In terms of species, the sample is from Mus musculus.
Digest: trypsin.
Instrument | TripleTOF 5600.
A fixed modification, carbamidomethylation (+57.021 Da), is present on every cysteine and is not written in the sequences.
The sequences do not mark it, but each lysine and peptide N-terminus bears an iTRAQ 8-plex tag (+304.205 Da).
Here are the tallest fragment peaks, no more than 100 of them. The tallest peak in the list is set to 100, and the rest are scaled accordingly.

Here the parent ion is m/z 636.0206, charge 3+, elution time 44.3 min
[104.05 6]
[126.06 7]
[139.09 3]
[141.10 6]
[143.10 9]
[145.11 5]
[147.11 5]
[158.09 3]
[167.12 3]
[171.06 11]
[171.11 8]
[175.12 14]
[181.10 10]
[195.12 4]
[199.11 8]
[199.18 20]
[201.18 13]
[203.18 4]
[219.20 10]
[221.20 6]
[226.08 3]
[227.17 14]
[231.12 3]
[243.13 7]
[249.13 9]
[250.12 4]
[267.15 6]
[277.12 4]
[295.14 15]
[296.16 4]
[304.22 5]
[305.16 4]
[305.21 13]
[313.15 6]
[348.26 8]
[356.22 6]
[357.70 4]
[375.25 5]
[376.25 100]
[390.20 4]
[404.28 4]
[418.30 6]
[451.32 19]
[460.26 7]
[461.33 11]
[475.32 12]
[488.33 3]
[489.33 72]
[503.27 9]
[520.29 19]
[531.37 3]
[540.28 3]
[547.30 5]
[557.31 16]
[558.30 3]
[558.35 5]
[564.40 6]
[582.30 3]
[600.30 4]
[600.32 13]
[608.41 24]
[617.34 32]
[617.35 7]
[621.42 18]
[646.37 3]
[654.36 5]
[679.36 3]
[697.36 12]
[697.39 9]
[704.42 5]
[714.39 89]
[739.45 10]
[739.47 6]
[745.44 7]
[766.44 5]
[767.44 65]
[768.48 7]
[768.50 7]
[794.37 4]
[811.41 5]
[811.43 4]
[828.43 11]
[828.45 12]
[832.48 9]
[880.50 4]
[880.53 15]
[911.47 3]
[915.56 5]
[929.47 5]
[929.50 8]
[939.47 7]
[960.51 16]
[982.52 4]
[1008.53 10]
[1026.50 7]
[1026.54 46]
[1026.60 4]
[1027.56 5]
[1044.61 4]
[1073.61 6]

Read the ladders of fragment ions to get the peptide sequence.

Since the precursor at m/z 636.0206 has charge 3+, its neutral mass is 1905.040 Da.

Here is the y series, read from the C-terminus and starting from water plus a proton (19.018):
y1 175.12: +156.10 = R
y 520.29: +345.17 = a gap, not read here
y 617.34: +97.05 = P
y 714.39: +97.05 = P
y 828.43: +114.04 = N
y 929.50: +101.07 = T
y 1026.54: +97.04 = P
Final y -> MH+: 879.51 = a gap, not read here

The b series is read from the N-terminus and starts from a proton (1.007):
b1 376.25: +375.24 = A with the terminal +304.21
b2 489.33: +113.08 = L/I
b4 767.44: +278.11 = a gap consistent with D + Y, or F + M
b5 880.53: +113.09 = L/I

Result: AL<gap 278.11>LPTNPP<gap 345.17>R, incomplete where a mass is shown. L stands for leucine or isoleucine, which have the same mass.

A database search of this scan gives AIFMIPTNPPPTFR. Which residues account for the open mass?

278.11 = FM (calculated 278.109)
345.17 = PTF (calculated 345.169)
Calculated mass 1905.049 Da; observed 1905.040 Da.

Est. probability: 99%
Marked peaks:
* 104.05 = imm. M
* 158.09 = y1-NH3
* 167.12 = int. PP-CO
* 171.11 = int. PT-CO
* 175.12 = y1
* 181.10 = int. PT-H2O
* 195.12 = int. PP
* 199.11 = int. PT
* 249.13 = int. TF
* 295.14 = int. PTN-H2O
* 296.16 = int. PPT
* 305.16 = y2-NH3
* 305.21 = tag ion
* 313.15 = int. PTN
* 348.26 = a1
* 357.70 = y6²⁺
* 376.25 = b1
* 461.33 = a2
* 489.33 = b2
* 503.27 = y4-NH3
* 520.29 = y4
* 540.28 = int. PPPTF
* 600.32 = y5-NH3
* 608.41 = a3
* 617.34 = y5
* 697.36 = y6-NH3
* 714.39 = y6
* 739.45 = a4
* 767.44 = b4
* 811.41 = y7-NH3
* 828.43 = y7
* 880.53 = b5
* 911.47 = y8-H2O
* 929.50 = y8
* 1008.53 = y9-H2O
* 1026.54 = y9